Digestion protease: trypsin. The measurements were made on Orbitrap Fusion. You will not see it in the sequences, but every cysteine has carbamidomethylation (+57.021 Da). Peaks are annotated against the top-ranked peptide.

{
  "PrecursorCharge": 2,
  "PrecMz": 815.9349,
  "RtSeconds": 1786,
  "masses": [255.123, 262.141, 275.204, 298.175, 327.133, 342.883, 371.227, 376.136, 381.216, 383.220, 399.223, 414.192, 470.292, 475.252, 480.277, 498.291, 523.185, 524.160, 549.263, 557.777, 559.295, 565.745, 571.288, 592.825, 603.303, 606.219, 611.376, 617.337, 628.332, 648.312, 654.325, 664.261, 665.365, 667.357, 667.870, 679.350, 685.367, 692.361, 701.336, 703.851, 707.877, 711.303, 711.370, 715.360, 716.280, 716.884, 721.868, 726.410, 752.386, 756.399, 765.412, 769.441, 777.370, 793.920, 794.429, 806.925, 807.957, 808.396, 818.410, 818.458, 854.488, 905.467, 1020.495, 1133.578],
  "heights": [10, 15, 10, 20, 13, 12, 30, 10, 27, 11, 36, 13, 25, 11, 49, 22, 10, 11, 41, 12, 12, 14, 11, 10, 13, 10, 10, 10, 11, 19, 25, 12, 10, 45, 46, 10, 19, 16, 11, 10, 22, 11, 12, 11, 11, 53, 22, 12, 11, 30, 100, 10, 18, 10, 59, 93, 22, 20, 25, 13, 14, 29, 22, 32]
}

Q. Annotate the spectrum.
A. 262.141 y2 +DK | 549.263 y4 +TW | 777.370 y6 +EV | 905.467 y7 +K | 1020.495 y8 +D | 1133.578 y9 +I | 667.357 y11^2 +TV | 716.884 y12^2 +V | 765.412 y13^2 +P | 298.175 b3 +TPV | 399.223 b4 +T | 498.291 b5 +V | 611.376 b6 +I | 726.410 b7 +D | 854.488 b8 +K | 685.367 b12^2 | 707.877 y12-H2O^2 | 756.399 y13-H2O^2 | 381.216 b4-H2O | 480.277 b5-H2O | 371.227 a4 | 470.292 a5 | 806.925 p-H2O^2

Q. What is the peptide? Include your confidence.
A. TPVTVIDKEVTWDK (0.99)

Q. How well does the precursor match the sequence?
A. m/z (calc) = 815.9380; error = -3.8 ppm.